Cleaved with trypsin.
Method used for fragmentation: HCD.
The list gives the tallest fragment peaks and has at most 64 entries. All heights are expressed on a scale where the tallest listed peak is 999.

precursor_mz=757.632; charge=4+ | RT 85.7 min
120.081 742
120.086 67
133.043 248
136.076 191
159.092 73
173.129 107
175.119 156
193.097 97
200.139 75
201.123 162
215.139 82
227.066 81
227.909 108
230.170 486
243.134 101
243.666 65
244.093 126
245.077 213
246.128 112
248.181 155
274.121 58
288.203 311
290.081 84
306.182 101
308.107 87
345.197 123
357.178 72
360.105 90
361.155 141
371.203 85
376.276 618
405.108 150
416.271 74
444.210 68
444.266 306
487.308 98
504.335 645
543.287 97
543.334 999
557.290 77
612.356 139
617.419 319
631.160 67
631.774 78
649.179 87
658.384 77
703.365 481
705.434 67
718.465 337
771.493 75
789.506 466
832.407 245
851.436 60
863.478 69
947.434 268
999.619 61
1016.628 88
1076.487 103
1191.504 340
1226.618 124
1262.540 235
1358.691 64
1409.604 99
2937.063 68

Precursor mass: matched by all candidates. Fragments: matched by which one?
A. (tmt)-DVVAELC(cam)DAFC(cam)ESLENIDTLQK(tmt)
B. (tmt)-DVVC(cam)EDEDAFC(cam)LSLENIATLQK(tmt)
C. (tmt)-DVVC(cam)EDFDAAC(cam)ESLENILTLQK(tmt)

(tmt)-DVVC(cam)EDEDAFC(cam)LSLENIATLQK(tmt), labeled B. Series b and y, matched ions: 7 for A, 16 for B and 11 for C.

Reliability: 99%
Peak labels: immonium F = 120.081, immonium C(cam) = 133.043, LS-CO internal = 173.129, LS internal = 201.123, TL internal = 215.139, ED-H2O internal = 227.066, intact tag = 230.170, LE internal = 243.134, EN internal = 244.093, ED internal = 245.077, C(cam)L-CO internal = 246.128, C(cam)L internal = 274.121, C(cam)E internal = 290.081, FC(cam) internal = 308.107, b1 = 345.197, LEN internal = 357.178, DED internal = 360.105, C(cam)LS internal = 361.155, y1 = 376.276, C(cam)ED internal = 405.108, a2 = 416.271, SLEN internal = 444.210, b2 = 444.266, y2-NH3 = 487.308, y2 = 504.335, b3 = 543.334, y3 = 617.419, b4 = 703.365, y4 = 718.465, y5-H2O = 771.493, y5 = 789.506, b5 = 832.407, b6 = 947.434, y7 = 1016.628, b7 = 1076.487, b8 = 1191.504, b9 = 1262.540, b10 = 1409.604